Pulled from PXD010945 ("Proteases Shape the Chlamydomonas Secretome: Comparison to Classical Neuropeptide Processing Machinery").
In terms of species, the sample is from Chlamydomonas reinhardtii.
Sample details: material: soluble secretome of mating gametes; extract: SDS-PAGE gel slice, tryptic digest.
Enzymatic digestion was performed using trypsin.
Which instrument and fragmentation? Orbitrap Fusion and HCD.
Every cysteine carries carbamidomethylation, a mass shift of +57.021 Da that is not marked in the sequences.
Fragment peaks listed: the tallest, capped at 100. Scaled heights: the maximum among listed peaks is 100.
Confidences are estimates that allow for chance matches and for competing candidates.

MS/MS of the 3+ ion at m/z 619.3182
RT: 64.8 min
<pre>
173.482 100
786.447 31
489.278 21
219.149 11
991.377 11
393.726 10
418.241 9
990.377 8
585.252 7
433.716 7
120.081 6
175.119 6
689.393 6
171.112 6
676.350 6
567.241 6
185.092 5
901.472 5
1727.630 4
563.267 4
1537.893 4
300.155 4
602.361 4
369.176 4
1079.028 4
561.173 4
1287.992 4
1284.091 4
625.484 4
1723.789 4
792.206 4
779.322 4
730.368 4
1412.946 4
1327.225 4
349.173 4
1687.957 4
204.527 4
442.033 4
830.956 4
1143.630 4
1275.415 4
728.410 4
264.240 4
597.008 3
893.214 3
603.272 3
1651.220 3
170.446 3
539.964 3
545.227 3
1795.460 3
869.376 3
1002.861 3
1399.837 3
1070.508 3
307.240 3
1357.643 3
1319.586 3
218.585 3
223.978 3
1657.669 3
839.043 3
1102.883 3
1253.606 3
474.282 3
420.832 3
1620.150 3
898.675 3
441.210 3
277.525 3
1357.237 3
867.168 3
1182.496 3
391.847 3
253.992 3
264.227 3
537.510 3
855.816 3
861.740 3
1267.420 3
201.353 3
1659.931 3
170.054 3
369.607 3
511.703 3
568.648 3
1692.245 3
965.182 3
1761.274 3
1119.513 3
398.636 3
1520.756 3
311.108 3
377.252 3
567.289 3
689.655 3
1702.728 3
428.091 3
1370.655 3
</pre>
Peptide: VAEVSPATEADPSIAAATR (very strong, 99%)
Formula: C78H130N22O30; Error: +0.2 ppm; Intensity explained: 19%; Bonds covered: 9 of 18; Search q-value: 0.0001; Protein: Uncharacterized protein (CHLRE_03g145507v5, A8J311); Species: Chlamydomonas reinhardtii; Stretches of unproven order: V1-A2, V4-A10, A16-T18
What each peak is: 175.119 -> y1, 418.241 -> y4, 489.278 -> y5, 602.361 -> y6, 689.393 -> y7, 786.447 -> y8, 393.726 -> y8^2, 901.472 -> y9, 171.112 -> b2, 300.155 -> b3, 1070.508 -> b11